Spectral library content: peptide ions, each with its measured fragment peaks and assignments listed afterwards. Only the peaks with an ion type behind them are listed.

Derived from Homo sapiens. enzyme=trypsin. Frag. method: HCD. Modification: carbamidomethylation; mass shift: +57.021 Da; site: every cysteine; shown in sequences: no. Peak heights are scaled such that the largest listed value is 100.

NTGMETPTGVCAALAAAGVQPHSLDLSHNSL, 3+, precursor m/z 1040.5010
188.103: 8 a2
216.098: 35 b2
255.109: 7 b3-18
273.120: 32 b3
376.166: 5 a4
404.161: 12 b4
419.161: 9 TGME internal
470.238: 9 y4
515.194: 8 b5-18
533.204: 14 b5
557.270: 7 y5
610.309: 7 y11(2+)
616.242: 22 b6-18
617.226: 11 b6-17
634.252: 20 b6
670.353: 11 y6
752.382: 6 y14(2+)
785.386: 7 y7
823.420: 7 y16(2+)
858.939: 6 y17(2+)
985.498: 10 y9
1066.534: 19 y21(2+)
1122.558: 6 y10
1144.579: 10 y23(2+)
1219.610: 52 y11
1234.624: 10 y25-18(2+)
1235.123: 19 y25-17(2+)
1243.630: 100 y25(2+)
1285.645: 7 y26-17(2+)
1294.154: 29 y26(2+)
1330.644: 14 y12-17
1347.670: 10 y12
1349.671: 7 y27-18(2+)
1358.675: 11 y27(2+)
1446.738: 5 y13
1452.706: 5 y29(2+)
1503.759: 30 y14
1574.796: 19 y15
1645.833: 20 y16
1716.870: 18 y17
1829.955: 7 y18
How sure: confident, 99%